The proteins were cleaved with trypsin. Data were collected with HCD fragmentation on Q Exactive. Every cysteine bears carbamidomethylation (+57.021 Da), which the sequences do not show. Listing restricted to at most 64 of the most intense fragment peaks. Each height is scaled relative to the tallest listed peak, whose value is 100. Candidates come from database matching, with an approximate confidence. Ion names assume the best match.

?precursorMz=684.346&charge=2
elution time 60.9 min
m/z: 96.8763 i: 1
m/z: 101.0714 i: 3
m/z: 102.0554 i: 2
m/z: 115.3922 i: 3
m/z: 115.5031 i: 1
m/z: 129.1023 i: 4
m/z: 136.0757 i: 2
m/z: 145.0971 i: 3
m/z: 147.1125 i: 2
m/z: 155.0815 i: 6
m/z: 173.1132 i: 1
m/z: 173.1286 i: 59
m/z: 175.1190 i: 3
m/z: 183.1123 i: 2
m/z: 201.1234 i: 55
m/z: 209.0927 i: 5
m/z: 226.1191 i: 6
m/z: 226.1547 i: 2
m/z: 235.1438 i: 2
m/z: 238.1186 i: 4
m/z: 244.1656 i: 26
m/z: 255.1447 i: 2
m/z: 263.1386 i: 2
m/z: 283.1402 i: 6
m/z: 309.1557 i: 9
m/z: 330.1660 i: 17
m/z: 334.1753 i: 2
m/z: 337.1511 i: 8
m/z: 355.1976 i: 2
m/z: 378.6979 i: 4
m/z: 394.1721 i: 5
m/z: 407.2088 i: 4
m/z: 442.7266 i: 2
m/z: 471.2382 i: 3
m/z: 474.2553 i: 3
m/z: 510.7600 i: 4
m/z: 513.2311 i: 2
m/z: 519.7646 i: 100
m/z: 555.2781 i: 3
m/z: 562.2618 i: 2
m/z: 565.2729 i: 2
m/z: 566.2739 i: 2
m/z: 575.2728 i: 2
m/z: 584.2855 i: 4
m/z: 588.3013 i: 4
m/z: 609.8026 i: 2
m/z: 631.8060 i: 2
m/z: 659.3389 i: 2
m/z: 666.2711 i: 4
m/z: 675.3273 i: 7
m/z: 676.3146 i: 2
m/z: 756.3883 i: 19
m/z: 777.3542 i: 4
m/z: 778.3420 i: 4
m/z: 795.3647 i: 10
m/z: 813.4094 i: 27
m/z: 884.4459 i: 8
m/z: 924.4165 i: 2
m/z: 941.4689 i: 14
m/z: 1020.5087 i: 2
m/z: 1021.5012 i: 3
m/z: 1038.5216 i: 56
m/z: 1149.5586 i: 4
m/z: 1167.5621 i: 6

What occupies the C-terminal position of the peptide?
The residue is lysine (K).

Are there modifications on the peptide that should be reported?
No, nothing to report.

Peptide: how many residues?
It has 14 residues.

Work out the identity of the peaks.
147.1125 = y1 +K | 244.1656 = y2 +P | 474.2553 = y4 +TE | 588.3013 = y5 +N | 659.3389 = y6 +A | 756.3883 = y7 +P | 378.6979 = y7++ | 813.4094 = y8 +G | 407.2088 = y8++ | 884.4459 = y9 +A | 442.7266 = y9++ | 941.4689 = y10 +G | 471.2382 = y10++ | 1038.5216 = y11 +P | 519.7646 = y11++ | 1167.5621 = y12 +E | 584.2855 = y12++ | 201.1234 = b2 +TV | 330.1660 = b3 +E | 555.2781 = b6 +PGA | 129.1023 = y1-H2O | 226.1547 = y2-H2O | 355.1976 = y3-H2O | 1020.5087 = y11-H2O | 1021.5012 = y11-NH3 | 510.7600 = y11-H2O++ | 1149.5586 = y12-H2O | 183.1123 = b2-H2O | 173.1286 = a2 | 155.0815 = internal PG | 226.1191 = internal PGA | 283.1402 = internal PAN | 513.2311 = internal PANTE | 102.0554 = imm(E)

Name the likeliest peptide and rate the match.
TVEPGAGPANTEPK (confidence 99%)

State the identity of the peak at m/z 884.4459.
It is y9 at m/z 884.4459: the last 9 residues (AGPANTEPK), charge 1+.

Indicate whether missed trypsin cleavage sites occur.
Missed sites: 0.